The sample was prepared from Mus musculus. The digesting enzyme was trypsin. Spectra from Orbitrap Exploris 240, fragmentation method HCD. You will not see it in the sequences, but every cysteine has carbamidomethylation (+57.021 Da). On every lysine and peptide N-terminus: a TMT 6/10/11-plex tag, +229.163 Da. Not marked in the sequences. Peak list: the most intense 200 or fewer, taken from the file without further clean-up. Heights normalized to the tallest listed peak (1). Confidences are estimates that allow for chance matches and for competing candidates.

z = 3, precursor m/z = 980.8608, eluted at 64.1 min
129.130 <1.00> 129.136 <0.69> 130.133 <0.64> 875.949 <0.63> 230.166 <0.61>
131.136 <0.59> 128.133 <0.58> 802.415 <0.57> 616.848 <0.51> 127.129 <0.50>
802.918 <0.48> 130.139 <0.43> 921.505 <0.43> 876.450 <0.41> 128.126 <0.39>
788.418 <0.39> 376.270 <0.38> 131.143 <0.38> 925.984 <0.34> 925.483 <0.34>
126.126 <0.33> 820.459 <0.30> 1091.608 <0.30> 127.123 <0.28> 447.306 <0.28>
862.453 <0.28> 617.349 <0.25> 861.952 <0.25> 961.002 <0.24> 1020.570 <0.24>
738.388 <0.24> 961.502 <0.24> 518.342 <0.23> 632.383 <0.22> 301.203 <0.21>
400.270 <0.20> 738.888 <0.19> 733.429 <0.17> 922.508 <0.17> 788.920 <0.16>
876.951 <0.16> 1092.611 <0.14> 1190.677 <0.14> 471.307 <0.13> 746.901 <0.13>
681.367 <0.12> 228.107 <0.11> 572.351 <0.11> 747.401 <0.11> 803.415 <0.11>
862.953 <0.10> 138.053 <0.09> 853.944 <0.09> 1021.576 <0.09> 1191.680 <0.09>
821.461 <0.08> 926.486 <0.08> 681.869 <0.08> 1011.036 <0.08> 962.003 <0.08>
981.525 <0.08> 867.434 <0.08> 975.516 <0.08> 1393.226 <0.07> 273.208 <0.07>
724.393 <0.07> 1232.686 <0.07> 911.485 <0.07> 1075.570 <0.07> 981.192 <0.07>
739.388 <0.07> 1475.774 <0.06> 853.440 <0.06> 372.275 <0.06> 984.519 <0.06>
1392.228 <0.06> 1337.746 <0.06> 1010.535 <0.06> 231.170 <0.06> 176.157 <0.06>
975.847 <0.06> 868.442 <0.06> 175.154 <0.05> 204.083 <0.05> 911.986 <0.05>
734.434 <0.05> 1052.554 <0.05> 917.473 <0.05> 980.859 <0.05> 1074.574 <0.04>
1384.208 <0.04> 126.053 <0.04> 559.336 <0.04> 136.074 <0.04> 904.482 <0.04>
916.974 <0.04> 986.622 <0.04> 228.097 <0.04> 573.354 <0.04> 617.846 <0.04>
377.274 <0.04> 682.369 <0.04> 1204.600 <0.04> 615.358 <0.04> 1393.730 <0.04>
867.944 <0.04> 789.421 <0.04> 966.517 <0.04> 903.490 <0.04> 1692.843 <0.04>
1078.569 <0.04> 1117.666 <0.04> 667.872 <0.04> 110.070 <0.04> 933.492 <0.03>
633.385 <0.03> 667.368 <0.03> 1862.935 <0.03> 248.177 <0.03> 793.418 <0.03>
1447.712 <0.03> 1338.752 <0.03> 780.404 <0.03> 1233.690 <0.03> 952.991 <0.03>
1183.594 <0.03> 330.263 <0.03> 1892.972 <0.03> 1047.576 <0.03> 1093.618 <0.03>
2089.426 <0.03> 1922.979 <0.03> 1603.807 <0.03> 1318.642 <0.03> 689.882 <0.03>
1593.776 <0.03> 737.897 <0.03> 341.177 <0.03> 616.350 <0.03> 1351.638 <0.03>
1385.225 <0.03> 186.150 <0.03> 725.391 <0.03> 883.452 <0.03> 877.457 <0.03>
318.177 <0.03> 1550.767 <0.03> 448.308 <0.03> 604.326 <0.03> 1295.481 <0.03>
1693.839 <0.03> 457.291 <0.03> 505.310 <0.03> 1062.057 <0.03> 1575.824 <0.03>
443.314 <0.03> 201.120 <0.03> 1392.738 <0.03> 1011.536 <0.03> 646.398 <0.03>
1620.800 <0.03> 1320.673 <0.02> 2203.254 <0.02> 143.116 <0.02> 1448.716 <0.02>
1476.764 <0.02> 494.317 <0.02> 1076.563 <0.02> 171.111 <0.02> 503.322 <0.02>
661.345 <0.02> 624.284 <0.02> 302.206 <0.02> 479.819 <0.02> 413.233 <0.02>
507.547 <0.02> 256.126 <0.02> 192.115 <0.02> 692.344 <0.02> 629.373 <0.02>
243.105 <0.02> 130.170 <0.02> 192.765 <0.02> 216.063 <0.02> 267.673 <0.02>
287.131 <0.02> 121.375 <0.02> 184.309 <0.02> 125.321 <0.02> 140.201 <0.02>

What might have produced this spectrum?
AVATGKMDENQFVAVTSTNAAK
Posterior probability: 0.99
Next best: none

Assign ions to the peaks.
  129.130 reporter
  129.136 reporter
  130.133 reporter
  875.949 b12^2+
  230.166 whole tag
  131.136 reporter
  128.133 reporter
  802.415 b11^2+
  616.848 b8^2+
  127.129 reporter
  802.918 b11^2+ iso1
  130.139 reporter
  921.505 y7
  876.450 b12^2+ iso1
  128.126 reporter
  376.270 y1
  131.143 reporter
  925.984 b13^2+ iso1
  925.483 b13^2+
  126.126 reporter
  820.459 y6
  1091.608 y9
  127.123 reporter
  447.306 y2
  617.349 b8^2+ iso1
  961.002 b14^2+
  1020.570 y8
  738.388 b10^2+
  961.502 b14^2+ iso1
  518.342 y3
  632.383 y4
  301.203 b1
  400.270 b2
  738.888 b10^2+ iso1
  733.429 y5
  922.508 y7 iso1
  876.951 b12^2+ iso2
  1092.611 y9 iso1
  1190.677 y10
  471.307 b3
  681.367 b9^2+
  572.351 b4
  803.415 b11^2+ iso2
  1021.576 y8 iso1
  1191.680 y10 iso1
  821.461 y6 iso1
  926.486 b13^2+ iso2
  681.869 b9^2+ iso1
  1011.036 b15^2+ iso1
  962.003 b14^2+ iso2
  981.525 prec^3+ iso2
  867.434 b12-NH3^2+
  273.208 a1
  724.393 y12-H2O^2+
  1232.686 b8
  981.192 prec^3+ iso1
  739.388 b10^2+ iso2
  1475.774 b10
  372.275 a2
  1337.746 y11
  1010.535 b15^2+
  231.170 whole tag iso1
  734.434 y5 iso1
  1052.554 b16-NH3^2+
  917.473 b13-NH3^2+ iso1
  980.859 prec^3+
  1074.574 y9-NH3
  559.336 b7^2+
  904.482 y7-NH3
  916.974 b13-NH3^2+
  986.622 b6
  573.354 b4 iso1
  617.846 b8^2+ iso2
  377.274 y1 iso1
  682.369 b9^2+ iso2
  615.358 y4-NH3
  903.490 y7-H2O
  1117.666 b7
  633.385 y4 iso1
  793.418 b11-H2O^2+
  1338.752 y11 iso1
  1233.690 b8 iso1
  1093.618 y9 iso2
  877.457 b12^2+ iso3
  318.177 internal FVA
  448.308 y2 iso1
  604.326 internal KMD
  443.314 a3
  201.120 internal VT
  1011.536 b15^2+ iso2
  143.116 internal VA-CO
  171.111 internal VA
  661.345 internal GKMD
  302.206 b1 iso1
  629.373 b5
  243.105 internal NQ
  287.131 internal TNA

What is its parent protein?
Dihydropyrimidinase-related protein 1 (Crmp1, P97427), residues 369 to 390; number of other genes with the same peptide: 1.